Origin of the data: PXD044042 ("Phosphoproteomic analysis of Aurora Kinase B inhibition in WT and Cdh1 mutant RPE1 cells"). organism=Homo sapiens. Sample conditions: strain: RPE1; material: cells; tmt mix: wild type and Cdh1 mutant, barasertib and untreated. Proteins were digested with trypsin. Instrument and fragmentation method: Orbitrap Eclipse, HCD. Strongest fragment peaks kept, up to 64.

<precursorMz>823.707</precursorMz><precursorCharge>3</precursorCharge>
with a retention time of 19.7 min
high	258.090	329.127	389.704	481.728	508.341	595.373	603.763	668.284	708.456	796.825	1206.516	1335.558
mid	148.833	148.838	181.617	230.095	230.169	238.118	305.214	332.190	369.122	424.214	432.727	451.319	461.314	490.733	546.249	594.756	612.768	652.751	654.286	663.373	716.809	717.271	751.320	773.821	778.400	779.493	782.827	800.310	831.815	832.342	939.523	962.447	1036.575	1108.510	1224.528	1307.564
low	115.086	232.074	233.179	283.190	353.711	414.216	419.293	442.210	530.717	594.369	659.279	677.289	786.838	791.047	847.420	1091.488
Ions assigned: {"451.319": "y1 +K(tmtpro)", "508.341": "y2 +G", "595.373": "y3 +S", "708.456": "y4 +I", "779.493": "y5 +A", "939.523": "y6 +C(cam)", "1036.575": "y7 +P", "461.314": "b1 +(tmtpro)-R", "663.373": "b3 +SD", "332.190": "b3^2+", "778.400": "b4 +D", "389.704": "b4^2+", "530.717": "b6^2+ +S(ph)D", "652.751": "b8^2+ +ED", "717.271": "b9^2+ +E", "847.420": "b5-H3PO4", "424.214": "b5-H3PO4^2+", "962.447": "b6-H3PO4", "481.728": "b6-H3PO4^2+", "1091.488": "b7-H3PO4", "546.249": "b7-H3PO4^2+", "1206.516": "b8-H3PO4", "603.763": "b8-H3PO4^2+", "1335.558": "b9-H3PO4", "668.284": "b9-H3PO4^2+", "716.809": "b10-H3PO4^2+", "796.825": "b11-H3PO4^2+", "832.342": "b12-H3PO4^2+", "791.047": "precursor-H3PO4^3+", "230.095": "int. PC(cam)-CO", "232.074": "int. C(cam)A", "258.090": "int. PC(cam)", "329.127": "int. PC(cam)A", "442.210": "int. PC(cam)AI", "305.214": "whole tag"}
Possible sequences:
1. (tmtpro)-RSDDS(ph)DEDEPC(cam)AISGK(tmtpro) [0.99]
Calculated monoisotopic mass: 2468.1024 Da
Matched intensity: 77%
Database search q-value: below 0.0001
Protein match: Rho GTPase-activating protein 7 (DLC1, Q96QB1)
Organism: Homo sapiens
Residues whose order the peaks leave open: S2-D3, S5-D6, E7-D8